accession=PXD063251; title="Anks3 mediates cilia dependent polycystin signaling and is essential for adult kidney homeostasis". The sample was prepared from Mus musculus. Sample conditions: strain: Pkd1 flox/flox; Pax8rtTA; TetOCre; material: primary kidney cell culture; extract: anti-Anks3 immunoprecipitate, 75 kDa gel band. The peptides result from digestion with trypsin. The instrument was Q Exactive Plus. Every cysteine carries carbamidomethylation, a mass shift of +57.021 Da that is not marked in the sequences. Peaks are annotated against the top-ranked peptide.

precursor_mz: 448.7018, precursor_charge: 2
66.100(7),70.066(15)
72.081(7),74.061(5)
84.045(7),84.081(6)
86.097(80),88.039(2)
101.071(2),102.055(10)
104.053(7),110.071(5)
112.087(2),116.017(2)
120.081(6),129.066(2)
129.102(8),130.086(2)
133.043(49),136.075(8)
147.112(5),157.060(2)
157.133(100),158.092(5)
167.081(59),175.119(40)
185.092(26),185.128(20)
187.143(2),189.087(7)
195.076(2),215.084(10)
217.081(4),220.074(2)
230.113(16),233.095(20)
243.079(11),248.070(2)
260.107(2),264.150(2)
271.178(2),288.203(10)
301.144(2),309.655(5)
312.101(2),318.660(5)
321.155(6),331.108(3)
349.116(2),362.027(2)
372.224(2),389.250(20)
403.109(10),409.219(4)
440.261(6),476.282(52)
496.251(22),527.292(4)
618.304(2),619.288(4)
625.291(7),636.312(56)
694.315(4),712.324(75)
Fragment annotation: 175.119 (y1); 288.203 (y2); 389.250 (y3); 476.282 (y4); 636.312 (y5); 318.660 (y5 2+); 158.092 (y1-NH3); 271.178 (y2-NH3); 372.224 (y3-NH3); 618.304 (y5-H2O); 619.288 (y5-NH3); 309.655 (y5-H2O 2+); 243.079 (b2-H2O); 403.109 (b3-H2O); 102.055 (a1); 233.095 (a2); 331.108 (int(CST-H2O)); 349.116 (int(CST)); 74.061 (imm. T); 84.045 (imm. E-H2O); 86.097 (imm. L/I); 104.053 (imm. M); 112.087 (imm. R-NH3); 133.043 (imm. C(cam))
Matches:
1. EMCSTLR (prob. 0.99)
Mods: only the fixed ones
Molecular formula: C34H61N11O13S2
Share of listed intensity explained: 47%
Cleavages seen: 5 of 6
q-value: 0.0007
Source protein: GATOR2 complex protein MIOS (Mios, Q8VE19)
Location: 574-580
Measured neutral mass: 895.389 Da
Residues whose order the peaks leave open: E1-M2